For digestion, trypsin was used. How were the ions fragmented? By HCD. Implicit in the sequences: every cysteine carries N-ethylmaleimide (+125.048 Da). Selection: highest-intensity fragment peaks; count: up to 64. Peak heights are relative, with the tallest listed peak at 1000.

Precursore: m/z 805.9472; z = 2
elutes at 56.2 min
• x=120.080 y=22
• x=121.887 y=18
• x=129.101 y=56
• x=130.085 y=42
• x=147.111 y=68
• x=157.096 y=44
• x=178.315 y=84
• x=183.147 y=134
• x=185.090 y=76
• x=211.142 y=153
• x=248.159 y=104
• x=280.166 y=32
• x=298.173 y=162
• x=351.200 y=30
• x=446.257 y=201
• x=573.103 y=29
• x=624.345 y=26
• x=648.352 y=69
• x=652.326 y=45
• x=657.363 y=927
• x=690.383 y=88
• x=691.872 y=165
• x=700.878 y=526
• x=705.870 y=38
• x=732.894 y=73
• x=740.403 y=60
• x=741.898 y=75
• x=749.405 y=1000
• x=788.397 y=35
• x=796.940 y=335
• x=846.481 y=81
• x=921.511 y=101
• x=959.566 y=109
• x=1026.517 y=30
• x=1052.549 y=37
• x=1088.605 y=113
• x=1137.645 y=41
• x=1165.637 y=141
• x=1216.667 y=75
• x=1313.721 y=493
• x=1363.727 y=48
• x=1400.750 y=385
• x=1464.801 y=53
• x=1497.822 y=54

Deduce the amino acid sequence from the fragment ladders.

Since the precursor at m/z 805.9472 has charge 2+, its neutral mass is 1609.880 Da.

From a start of water plus a proton (19.018), the y ions read from the C-terminal end:
y1 147.111: +128.093 = K
y2 248.159: +101.048 = T
y4 446.257: +198.098 = a gap that could be P + T
y6 690.383: +244.126 = a gap that could be F + P, or L/I + M
y7 846.481: +156.098 = R
y8 959.566: +113.085 = L/I
y9 1088.605: +129.039 = E
y10 1216.667: +128.062 = Q
y11 1313.721: +97.054 = P
y12 1400.750: +87.029 = S
y13 1497.822: +97.072 = P
Beyond the last y ion, up to the whole peptide (MH+): 113.07 = L/I

b series, read from the N-terminus, beginning at a proton (1.007):
b2 211.142: +210.135 = a gap that could be L/I + P
b3 298.173: +87.031 = S
b(n) 652.326: +354.153 = an unassigned stretch
b(n) 921.511: +269.185 = a gap that could be L/I + R
b(n) 1165.637: +244.126 = a gap that could be F + P, or L/I + M
b(n) 1363.727: +198.090 = a gap that could be P + T
Spacing between the final b ion and MH+ minus water: 229.15 = a gap that could be K + T

From these steps alone: LPSPQELR[gap 244.126][gap 198.090]TK. Leu and Ile weigh the same, so both are written L.

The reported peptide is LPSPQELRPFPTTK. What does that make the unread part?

The gap of 244.126 is PF, calculated 244.121.
The gap of 198.090 is PT, calculated 198.100.
Peptide mass: 1609.883 Da (calculated).

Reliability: very high
Marked peaks:
120.080 imm F
129.101 y1-H2O
130.085 y1-NH3
147.111 y1
157.096 int. PS-CO
183.147 a2
185.090 int. PS
211.142 b2
248.159 y2
280.166 b3-H2O
298.173 b3
446.257 y4
624.345 int. PQELR
648.352 y11-H2O(2+)
652.326 b6
657.363 y11(2+)
690.383 y6
691.872 y12-H2O(2+)
700.878 y12(2+)
732.894 b13(2+)
740.403 y13-H2O(2+)
749.405 y13(2+)
796.940 p-H2O(2+)
846.481 y7
921.511 b8
959.566 y8
1088.605 y9
1137.645 a10
1165.637 b10
1216.667 y10
1313.721 y11
1363.727 b12
1400.750 y12
1464.801 b13
1497.822 y13